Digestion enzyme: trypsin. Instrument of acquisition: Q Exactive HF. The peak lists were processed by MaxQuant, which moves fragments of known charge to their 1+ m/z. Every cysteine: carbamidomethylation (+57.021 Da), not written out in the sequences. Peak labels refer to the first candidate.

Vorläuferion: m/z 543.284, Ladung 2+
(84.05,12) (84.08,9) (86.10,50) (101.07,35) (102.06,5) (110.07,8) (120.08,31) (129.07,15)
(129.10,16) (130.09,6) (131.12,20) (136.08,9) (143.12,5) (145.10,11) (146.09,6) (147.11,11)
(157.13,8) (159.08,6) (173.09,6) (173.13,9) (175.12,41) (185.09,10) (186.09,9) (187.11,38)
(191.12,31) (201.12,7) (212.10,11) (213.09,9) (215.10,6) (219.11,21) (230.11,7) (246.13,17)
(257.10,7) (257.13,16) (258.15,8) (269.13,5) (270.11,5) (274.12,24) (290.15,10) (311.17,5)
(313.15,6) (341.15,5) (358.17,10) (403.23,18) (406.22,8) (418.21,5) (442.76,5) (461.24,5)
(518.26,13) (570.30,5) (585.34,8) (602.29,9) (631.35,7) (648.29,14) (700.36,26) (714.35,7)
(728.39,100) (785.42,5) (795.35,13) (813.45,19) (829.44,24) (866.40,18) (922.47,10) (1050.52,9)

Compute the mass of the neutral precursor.
The neutral mass is 1084.553 Da, from (m/z − 1.00728) × 2.

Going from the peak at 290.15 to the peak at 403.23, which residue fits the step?
With a residue mass of 113.08, leucine or isoleucine (L/I) matches the gap of 113.08.

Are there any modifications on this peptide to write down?
No, none.

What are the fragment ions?
y1 +R = 175.12 | y2 +D = 290.15 | y3 +I = 403.23 | y4 +D = 518.26 | y6 +PL = 728.39 | y7 +T = 829.44 | b2 +AG = 129.07 | b3 +Q = 257.13 | b4 +T = 358.17 | y7-H2O++ = 406.22 | b4-NH3 = 341.15 | a2 = 101.07 | imm. Q-NH3 = 84.05 | imm. L/I = 86.10

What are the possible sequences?
AGQTPLDIDR
Confidence: 99%